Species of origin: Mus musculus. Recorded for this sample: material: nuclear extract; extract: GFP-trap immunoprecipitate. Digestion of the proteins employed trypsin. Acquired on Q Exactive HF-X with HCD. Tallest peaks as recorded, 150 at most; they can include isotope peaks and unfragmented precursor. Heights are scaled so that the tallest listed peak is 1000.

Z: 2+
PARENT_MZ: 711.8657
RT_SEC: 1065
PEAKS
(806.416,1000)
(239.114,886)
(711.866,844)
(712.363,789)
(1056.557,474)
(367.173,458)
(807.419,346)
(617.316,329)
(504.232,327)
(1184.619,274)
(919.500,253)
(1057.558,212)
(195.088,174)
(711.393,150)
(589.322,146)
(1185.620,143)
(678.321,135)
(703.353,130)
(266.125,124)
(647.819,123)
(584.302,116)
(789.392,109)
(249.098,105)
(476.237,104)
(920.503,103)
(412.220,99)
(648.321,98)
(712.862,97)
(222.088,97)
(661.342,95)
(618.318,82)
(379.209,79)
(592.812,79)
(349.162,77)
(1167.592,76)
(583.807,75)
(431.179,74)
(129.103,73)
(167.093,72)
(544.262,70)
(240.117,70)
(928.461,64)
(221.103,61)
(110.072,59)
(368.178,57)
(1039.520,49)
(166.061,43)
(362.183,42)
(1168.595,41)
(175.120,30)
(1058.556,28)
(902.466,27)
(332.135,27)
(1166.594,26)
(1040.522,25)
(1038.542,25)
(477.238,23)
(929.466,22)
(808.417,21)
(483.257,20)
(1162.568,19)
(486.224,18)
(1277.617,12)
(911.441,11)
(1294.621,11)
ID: THQHIPYRENK
Confidence in the match: 99%
Not ruled out: none close
Mods: none
Molecular formula: C62H95N21O18
Mass error: +0.3 ppm
Explained intensity: 84%
Bond coverage: 6 of 10
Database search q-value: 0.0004
Measured neutral mass: 1421.717 Da
Order not fixed by the main ion series: P6-E9, N10-K11
Fragment annotation: immonium H 110.072, y(1)-H2O 129.103, b(2)-H2O 221.103, b(2) 239.114, b(2) isotope 240.117, internal-HQ 266.125, b(3)-H2O 349.162, b(3) 367.173, b(3) isotope 368.178, internal-QHI 379.209, a(4) 476.237, a(4) isotope 477.238, b(4)-H2O 486.224, b(4) 504.232, y(9)-H2O++ 583.807, y(9)-NH3++ 584.302, a(5) 589.322, y(9)++ 592.812, b(5) 617.316, b(5) isotope 618.318, y(10)++ 661.342, precursor-NH3++ 703.353, precursor++ 711.866, precursor++ isotope 712.363, precursor++ 2nd isotope 712.862, y(6)-NH3 789.392, y(6) 806.416, y(6) isotope 807.419, y(6) 2nd isotope 808.417, y(7)-NH3 902.466, y(7) 919.500, y(7) isotope 920.503, y(8)-H2O 1038.542, y(8) 1056.557, y(8) isotope 1057.558, y(8) 2nd isotope 1058.556, b(9) 1162.568, y(9)-NH3 1167.592, y(9)-NH3 isotope 1168.595, y(9) 1184.619, y(9) isotope 1185.620